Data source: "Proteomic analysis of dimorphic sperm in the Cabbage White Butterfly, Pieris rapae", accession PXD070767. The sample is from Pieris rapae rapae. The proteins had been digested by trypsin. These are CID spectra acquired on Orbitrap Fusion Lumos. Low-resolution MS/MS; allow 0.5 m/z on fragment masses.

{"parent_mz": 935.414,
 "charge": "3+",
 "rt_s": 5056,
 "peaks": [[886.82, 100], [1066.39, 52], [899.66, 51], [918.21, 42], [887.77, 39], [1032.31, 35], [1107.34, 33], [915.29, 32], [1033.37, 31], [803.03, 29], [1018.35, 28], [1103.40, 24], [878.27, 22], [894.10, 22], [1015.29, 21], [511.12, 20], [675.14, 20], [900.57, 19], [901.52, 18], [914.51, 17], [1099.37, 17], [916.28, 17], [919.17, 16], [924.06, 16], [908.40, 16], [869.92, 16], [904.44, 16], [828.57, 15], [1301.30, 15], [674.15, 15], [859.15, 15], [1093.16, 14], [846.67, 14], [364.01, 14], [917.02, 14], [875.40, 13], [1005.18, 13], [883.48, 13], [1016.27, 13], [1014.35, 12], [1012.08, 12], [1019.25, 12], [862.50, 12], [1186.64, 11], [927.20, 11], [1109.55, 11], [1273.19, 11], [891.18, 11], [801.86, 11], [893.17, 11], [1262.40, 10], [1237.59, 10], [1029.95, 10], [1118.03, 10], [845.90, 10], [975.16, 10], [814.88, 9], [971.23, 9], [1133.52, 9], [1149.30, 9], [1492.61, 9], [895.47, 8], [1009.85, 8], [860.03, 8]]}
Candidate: VATYNAGAGGAVPSEFYMSQEYFC[+57.0215]GK
Match confidence: good, 90%
Formula: C125H178N30O40S2 | Intensity explained: 41% | Stretches of unproven order: V1-A6, G7-V12, P13-F16, S19-Q20, G25-K26
Annotation: 364.01 (y3); 511.12 (y4); 674.15 (y5); 803.03 (y6); 828.57 (b17++); 886.82 (y14++); 894.10 (b18++); 915.29 (b11-H2O); 916.28 (b11-H2O isotope); 1014.35 (b12-H2O); 1015.29 (b12-NH3); 1016.27 (b12-NH3 isotope); 1018.35 (y8); 1019.25 (y8 isotope); 1032.31 (b12); 1066.39 (b21++); 1093.16 (y20++); 1149.30 (y9); 1301.30 (b24++); 1492.61 (b16)